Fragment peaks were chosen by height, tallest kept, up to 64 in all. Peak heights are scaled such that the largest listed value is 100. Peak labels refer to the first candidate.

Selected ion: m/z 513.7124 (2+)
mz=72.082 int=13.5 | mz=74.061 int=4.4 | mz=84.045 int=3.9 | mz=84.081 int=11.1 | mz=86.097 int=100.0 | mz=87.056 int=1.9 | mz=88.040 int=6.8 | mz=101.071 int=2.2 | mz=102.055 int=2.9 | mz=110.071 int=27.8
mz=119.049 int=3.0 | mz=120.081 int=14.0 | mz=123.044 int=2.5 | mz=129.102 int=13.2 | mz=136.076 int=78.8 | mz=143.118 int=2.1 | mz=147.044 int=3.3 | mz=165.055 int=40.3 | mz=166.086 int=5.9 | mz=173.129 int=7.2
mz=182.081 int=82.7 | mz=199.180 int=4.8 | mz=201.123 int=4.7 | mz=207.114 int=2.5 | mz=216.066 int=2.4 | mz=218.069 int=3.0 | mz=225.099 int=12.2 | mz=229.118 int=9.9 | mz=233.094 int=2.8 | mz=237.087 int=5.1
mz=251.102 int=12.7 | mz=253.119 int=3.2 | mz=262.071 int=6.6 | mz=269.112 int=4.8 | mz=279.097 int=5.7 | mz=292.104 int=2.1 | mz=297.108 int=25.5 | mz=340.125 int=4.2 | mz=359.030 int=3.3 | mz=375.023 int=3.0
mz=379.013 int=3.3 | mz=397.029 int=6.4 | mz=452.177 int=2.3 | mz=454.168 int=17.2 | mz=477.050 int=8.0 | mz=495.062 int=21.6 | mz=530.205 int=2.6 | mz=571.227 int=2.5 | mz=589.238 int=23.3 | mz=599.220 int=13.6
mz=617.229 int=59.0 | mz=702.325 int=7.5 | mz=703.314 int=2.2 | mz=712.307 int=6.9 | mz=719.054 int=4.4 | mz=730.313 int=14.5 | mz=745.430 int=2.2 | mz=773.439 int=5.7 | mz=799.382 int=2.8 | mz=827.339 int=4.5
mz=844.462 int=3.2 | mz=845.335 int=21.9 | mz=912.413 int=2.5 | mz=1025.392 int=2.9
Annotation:
mz,ion
86.097,imm. L/I
182.081,y1
136.076,imm. Y
617.229,b6
110.071,imm. H
297.108,y2
589.238,a6
845.335,b8
454.168,b5
730.313,b7
599.220,b6-H2O
225.099,b2
229.118,int(LD)
712.307,b7-H2O
88.040,imm. D
279.097,y2-H2O
201.123,int(LD-CO)
827.339,b8-H2O
340.125,b3
Leading candidate: HSDGGYLDY
ID confidence: high, 99%
Close rivals: none
Mods: none | Molecular formula: C45H59N11O17 | Calculated mass: 1025.4090 Da | Explained intensity: 66% | Species: Homo sapiens | Measured neutral mass: 1025.410 Da

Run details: Derived from Homo sapiens. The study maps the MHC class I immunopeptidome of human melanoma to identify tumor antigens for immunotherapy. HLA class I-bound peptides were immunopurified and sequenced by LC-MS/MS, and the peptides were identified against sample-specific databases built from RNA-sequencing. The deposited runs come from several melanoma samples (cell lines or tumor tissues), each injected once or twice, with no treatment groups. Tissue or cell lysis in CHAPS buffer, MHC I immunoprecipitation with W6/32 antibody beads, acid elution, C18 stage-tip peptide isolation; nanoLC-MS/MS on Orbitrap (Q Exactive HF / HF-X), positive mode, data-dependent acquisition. Experimental condition: extract: MHC class I immunoprecipitated peptides. Protease treatment was omitted before the peptides were measured.